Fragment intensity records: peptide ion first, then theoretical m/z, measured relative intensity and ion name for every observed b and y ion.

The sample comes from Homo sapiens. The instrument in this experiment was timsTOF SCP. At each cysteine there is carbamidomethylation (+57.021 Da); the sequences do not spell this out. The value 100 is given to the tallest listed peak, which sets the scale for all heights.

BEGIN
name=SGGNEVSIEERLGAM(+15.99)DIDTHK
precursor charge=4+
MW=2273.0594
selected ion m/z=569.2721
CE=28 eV
m/z (Th) & I & Ion \\
307.169 & 100 & y5++ \\
385.219 & 55 & y3 \\
445.168 & 61 & b5 \\
500.246 & 70 & y4 \\
613.330 & 65 & y5 \\
631.268 & 70 & b7 \\
636.822 & 15 & y11++ \\
701.343 & 84 & y12++ \\
728.357 & 57 & y6 \\
765.865 & 81 & y13++ \\
822.406 & 94 & y14++ \\
831.375 & 62 & b16++ \\
865.923 & 75 & y15++ \\
875.393 & 66 & y7 \\
END

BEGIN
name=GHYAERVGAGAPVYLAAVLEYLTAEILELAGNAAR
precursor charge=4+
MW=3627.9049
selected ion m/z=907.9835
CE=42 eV
m/z (Th) & I & Ion \\
488.258 & 66 & y5 \\
559.295 & 94 & y6 \\
672.379 & 86 & y7 \\
771.397 & 100 & b15++ \\
801.421 & 92 & y8 \\
842.434 & 77 & b17++ \\
914.505 & 26 & y9 \\
1156.632 & 75 & y11 \\
END

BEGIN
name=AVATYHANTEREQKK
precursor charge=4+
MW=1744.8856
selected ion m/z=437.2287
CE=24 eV
m/z (Th) & I & Ion \\
403.266 & 56 & y3 \\
459.754 & 58 & y7++ \\
516.775 & 49 & y8++ \\
532.309 & 24 & y4 \\
552.294 & 100 & y9++ \\
620.823 & 63 & y10++ \\
702.355 & 61 & y11++ \\
752.879 & 44 & y12++ \\
788.397 & 67 & y13++ \\
800.397 & 43 & b14++ \\
918.500 & 36 & y7 \\
1032.543 & 53 & y8 \\
END

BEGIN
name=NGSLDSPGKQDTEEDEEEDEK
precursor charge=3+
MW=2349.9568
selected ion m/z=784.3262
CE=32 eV
m/z (Th) & I & Ion \\
259.104 & 64 & b3 \\
276.155 & 44 & y2 \\
372.188 & 73 & b4 \\
389.659 & 52 & y6++ \\
391.182 & 47 & y3 \\
487.215 & 91 & b5 \\
511.693 & 67 & y8++ \\
520.225 & 35 & y4 \\
550.254 & 55 & b11++ \\
574.247 & 67 & b6 \\
576.215 & 44 & y9++ \\
600.778 & 51 & b12++ \\
626.739 & 68 & y10++ \\
649.268 & 39 & y5 \\
665.299 & 100 & b13++ \\
728.321 & 28 & b8 \\
729.821 & 68 & b14++ \\
748.281 & 17 & y12++ \\
778.310 & 29 & y6 \\
787.334 & 30 & b15++ \\
812.329 & 34 & y13++ \\
851.856 & 54 & b16++ \\
856.416 & 24 & b9 \\
889.366 & 65 & y15++ \\
893.337 & 26 & y7 \\
916.377 & 55 & b17++ \\
932.882 & 75 & y16++ \\
984.474 & 26 & b10 \\
990.395 & 52 & y17++ \\
1022.380 & 42 & y8 \\
1038.412 & 36 & b19++ \\
1046.938 & 63 & y18++ \\
1090.453 & 43 & y19++ \\
1118.964 & 39 & y20++ \\
1151.422 & 18 & y9 \\
1200.549 & 17 & b12 \\
1252.470 & 29 & y10 \\
1367.497 & 18 & y11 \\
END

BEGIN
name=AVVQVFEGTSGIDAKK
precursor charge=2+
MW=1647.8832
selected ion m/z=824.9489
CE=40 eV
m/z (Th) & I & Ion \\
270.181 & 8 & b3 \\
275.208 & 43 & y2 \\
346.245 & 8 & y3 \\
398.240 & 88 & b4 \\
461.272 & 94 & y4 \\
497.308 & 53 & b5 \\
631.377 & 64 & y6 \\
644.377 & 70 & b6 \\
773.419 & 100 & b7 \\
876.479 & 69 & y9 \\
1005.521 & 47 & y10 \\
1152.589 & 81 & y11 \\
1251.658 & 38 & y12 \\
1379.717 & 63 & y13 \\
END

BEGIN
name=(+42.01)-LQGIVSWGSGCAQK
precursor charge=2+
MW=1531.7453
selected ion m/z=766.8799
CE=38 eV
m/z (Th) & I & Ion \\
275.171 & 48 & y2 \\
284.160 & 62 & b2 \\
341.182 & 100 & b3 \\
454.266 & 61 & b4 \\
553.334 & 22 & b5 \\
563.261 & 39 & y5 \\
640.366 & 16 & b6 \\
650.293 & 59 & y6 \\
707.314 & 66 & y7 \\
883.467 & 30 & b8 \\
893.393 & 6 & y8 \\
980.425 & 51 & y9 \\
1079.494 & 55 & y10 \\
1192.578 & 33 & y11 \\
1249.599 & 42 & y12 \\
END

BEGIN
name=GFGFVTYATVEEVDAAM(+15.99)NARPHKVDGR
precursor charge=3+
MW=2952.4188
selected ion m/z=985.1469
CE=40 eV
m/z (Th) & I & Ion \\
409.187 & 70 & b4 \\
508.255 & 91 & b5 \\
609.303 & 98 & b6 \\
684.352 & 50 & y12++ \\
772.366 & 100 & b7 \\
891.439 & 96 & y16++ \\
955.961 & 63 & y17++ \\
1043.520 & 21 & b10 \\
1056.019 & 70 & y19++ \\
1223.593 & 81 & y22++ \\
1273.127 & 68 & y23++ \\
END